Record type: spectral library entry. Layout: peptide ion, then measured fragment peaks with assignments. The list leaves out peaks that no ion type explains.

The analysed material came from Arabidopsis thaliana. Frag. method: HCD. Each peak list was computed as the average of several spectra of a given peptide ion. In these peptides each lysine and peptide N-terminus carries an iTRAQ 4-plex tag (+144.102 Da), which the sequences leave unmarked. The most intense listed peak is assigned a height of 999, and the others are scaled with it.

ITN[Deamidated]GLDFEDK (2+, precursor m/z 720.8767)
145.107 448 tag ion
230.197 111 a1
258.193 118 b1
286.137 33 internal-N[Deamidated]GL
291.214 999 y1
359.241 36 b2
406.242 162 y2
456.258 45 b3-H2O
474.269 227 b3
475.264 23 b3 isotope
517.276 32 y3-H2O
531.289 34 b4
535.282 71 y3
682.349 193 y4
759.398 35 b6
797.382 54 y5
967.480 157 y7
1082.511 36 y8
Reliability: 0.99

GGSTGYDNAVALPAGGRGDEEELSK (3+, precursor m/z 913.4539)
136.077 472 immonium Y
202.131 275 b1
285.159 210 internal-NAV
291.216 866 y1
318.190 398 a3
328.177 413 b3-H2O
346.186 447 b3
378.250 999 y2
429.220 303 b4-H2O
486.245 384 b5-H2O
491.333 249 y3
504.256 515 b5
620.374 204 y4
639.327 433 a6
667.323 431 b6
744.883 485 y13(2+)
782.346 978 b7
896.391 760 b8
967.431 867 b9
Reliability: 0.99